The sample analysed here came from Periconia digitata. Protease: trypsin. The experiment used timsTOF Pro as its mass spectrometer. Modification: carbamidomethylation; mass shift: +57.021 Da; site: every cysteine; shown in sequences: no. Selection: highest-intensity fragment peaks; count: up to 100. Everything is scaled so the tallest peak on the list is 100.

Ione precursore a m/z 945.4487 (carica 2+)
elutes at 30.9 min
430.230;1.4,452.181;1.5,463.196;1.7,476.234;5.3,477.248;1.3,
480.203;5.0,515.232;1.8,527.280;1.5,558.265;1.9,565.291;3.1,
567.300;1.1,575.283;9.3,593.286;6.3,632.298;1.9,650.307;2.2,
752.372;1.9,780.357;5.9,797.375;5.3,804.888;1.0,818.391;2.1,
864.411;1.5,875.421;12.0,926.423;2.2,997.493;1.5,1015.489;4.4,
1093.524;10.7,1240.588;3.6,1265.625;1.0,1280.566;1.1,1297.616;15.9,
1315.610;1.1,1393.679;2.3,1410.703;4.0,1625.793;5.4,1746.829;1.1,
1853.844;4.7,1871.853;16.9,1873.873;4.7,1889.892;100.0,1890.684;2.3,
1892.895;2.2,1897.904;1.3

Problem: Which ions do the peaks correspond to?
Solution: 818.391 is y7, 875.421 is y8, 1093.524 is y10, 1240.588 is y11, 1297.616 is y12, 1410.703 is y13, 1625.793 is y15, 480.203 is b4, 593.286 is b5, 650.307 is b6, 797.375 is b7, 1015.489 is b9, 1315.610 is b12, 1280.566 is y12-NH3, 1393.679 is y13-NH3, 804.888 is y15-NH3 2+, 575.283 is b5-H2O, 632.298 is b6-H2O, 780.357 is b7-NH3, 926.423 is b8-H2O, 997.493 is b9-H2O, 1889.892 is parent, 430.230 is internal-TNTL

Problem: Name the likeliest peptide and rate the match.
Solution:
1) YTNTLGFFAGNEVSNQK: 99%

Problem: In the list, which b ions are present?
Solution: b4, b5, b6, b7, b9 and b12.

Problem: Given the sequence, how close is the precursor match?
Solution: Theoretical m/z 945.4550; mass error -6.7 ppm.

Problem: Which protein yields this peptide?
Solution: 1,3-beta-glucanosyltransferase (PDIGIT_LOCUS12004, A0A9W4XPG9), residues 149 to 165.